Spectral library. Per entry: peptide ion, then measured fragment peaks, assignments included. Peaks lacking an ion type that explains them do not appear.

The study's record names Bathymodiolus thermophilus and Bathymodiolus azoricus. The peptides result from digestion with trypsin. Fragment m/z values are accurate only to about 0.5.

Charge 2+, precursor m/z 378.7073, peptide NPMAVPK
(129.13,0.13) [y1-H2O];(147.15,0.14) [y1];(212.17,0.08) [b2];(244.23,0.22) [y2];(321.88,1.00) [y6^2+];(343.35,0.25) [y3];(369.63,0.98) [p-H2O^2+];(414.36,0.32) [y4]
(496.29,0.14) [b5-NH3];(513.32,0.15) [b5];(545.29,0.19) [y5]
Reliability: strong

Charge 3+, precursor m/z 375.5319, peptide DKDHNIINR
(175.11,0.12) [y1];(289.35,0.11) [y2];(305.73,0.27) [b5^2+];(337.42,0.10) [y8^3+];(358.99,1.00) [b3];(362.58,0.34) [b6^2+];(369.86,0.44) [p-H2O^3+];(402.38,0.42) [y3]
(403.39,0.16) [y3 isotope];(441.58,0.17) [y7^2+];(496.31,0.08) [b4];(505.28,0.12) [y8^2+];(515.36,0.05) [y4]
Reliability: very strong

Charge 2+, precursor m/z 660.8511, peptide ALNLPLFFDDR
(290.37,0.03) [y2];(299.35,0.17) [b3];(384.37,0.13) [a4];(405.29,0.04) [y3];(412.36,0.26) [b4];(413.42,0.03) [b4 isotope];(512.02,0.02) [y8^2+];(552.38,0.06) [y4]
(553.46,0.02) [y4 isotope];(568.89,0.08) [y9^2+];(652.14,0.11) [p-H2O^2+];(699.46,0.05) [y5];(812.47,0.03) [y6];(909.48,1.00) [y7];(910.50,0.42) [y7 isotope];(1022.62,0.04) [y8]
(1023.57,0.03) [y8 isotope];(1031.63,0.02) [b9];(1136.70,0.05) [y9];(1137.61,0.03) [y9 isotope]
Reliability: very strong

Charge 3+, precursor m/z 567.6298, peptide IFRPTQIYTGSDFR
(322.33,0.46) [y2];(372.40,0.19) [b6^2+];(423.50,0.14) [y7^2+];(428.99,0.46) [b7^2+];(501.52,0.10) [b8-H2O^2+];(510.52,1.00) [b8^2+];(524.26,0.33) [y4];(560.87,0.11) [b9^2+]
(581.32,0.63) [y5];(582.43,0.13) [y5 isotope];(589.49,0.12) [b10^2+];(681.62,0.71) [b12-H2O^2+];(682.41,0.73) [y6];(683.40,0.15) [y6 isotope];(690.65,0.16) [b12^2+];(721.09,0.12) [y12^2+]
(743.57,0.25) [b6];(744.51,0.10) [b6 isotope];(794.73,0.07) [y13^2+];(827.45,0.14) [y7-H2O];(845.48,0.30) [y7];(846.45,0.11) [y7 isotope];(856.60,0.33) [b7];(857.64,0.13) [b7 isotope]
(1019.70,0.11) [b8]
Reliability: very strong

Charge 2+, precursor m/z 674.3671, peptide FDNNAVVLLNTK
(345.32,0.05) [y3-NH3];(362.32,0.40) [y3];(363.30,0.05) [y3 isotope];(474.29,0.06) [b4-NH3];(475.33,0.49) [y4];(476.39,0.07) [y4 isotope];(491.28,0.10) [b4];(544.21,0.05) [b5-H2O]
(545.24,0.24) [b5-NH3];(562.21,0.32) [b5];(563.23,0.06) [b5 isotope];(588.40,0.78) [y5];(589.35,0.17) [y5 isotope];(643.39,0.05) [b6-H2O];(644.30,0.34) [b6-NH3];(645.31,0.08) [b6-NH3 isotope]
(661.38,0.28) [b6];(662.38,0.13) [b6 isotope];(665.33,0.38) [p-H2O^2+];(687.49,1.00) [y6];(688.47,0.31) [y6 isotope];(732.37,0.04) [a7];(743.39,0.20) [b7-NH3];(744.35,0.06) [b7-NH3 isotope]
(760.37,0.18) [b7];(761.46,0.08) [b7 isotope];(786.55,0.85) [y7];(787.55,0.39) [y7 isotope];(839.48,0.05) [y8-H2O];(855.47,0.05) [b8-H2O];(856.49,0.21) [b8-NH3];(857.59,0.26) [y8]
(858.61,0.14) [y8 isotope];(873.54,0.14) [b8];(969.56,0.20) [b9-NH3];(971.65,0.08) [y9];(972.70,0.04) [y9 isotope];(986.62,0.20) [b9];(987.52,0.11) [b9 isotope];(1085.65,0.13) [y10]
(1086.73,0.06) [y10 isotope];(1201.73,0.05) [b11]
Reliability: very strong

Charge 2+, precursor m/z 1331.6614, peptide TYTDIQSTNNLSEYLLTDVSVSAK
(491.36,0.15) [y5];(576.32,0.12) [b5-H2O];(705.48,0.40) [y7];(722.43,0.19) [b6];(806.51,0.33) [y8];(919.63,0.56) [y9];(920.79,0.21) [y9 isotope];(1026.15,0.21) [y19-H2O^2+]
(1032.62,0.57) [y10];(1033.68,0.20) [y10 isotope];(1091.90,0.23) [y20^2+];(1195.79,0.33) [y11];(1196.71,0.26) [y11 isotope];(1199.85,0.11) [y22^2+];(1251.61,0.20) [b11];(1252.76,0.12) [b11 isotope]
(1411.85,1.00) [y13];(1413.00,0.59) [y13 isotope];(1524.84,0.20) [y14];(1525.96,0.12) [y14 isotope];(1630.78,0.16) [b14];(1638.88,0.14) [y15];(1639.99,0.14) [y15 isotope];(1715.90,0.12) [a15]
(1725.84,0.20) [b15-H2O];(1743.89,0.17) [b15];(1753.03,0.19) [y16];(1840.05,0.21) [b16-NH3];(1854.02,0.19) [y17];(1854.88,0.12) [y17 isotope];(1941.10,0.46) [y18]
Reliability: very strong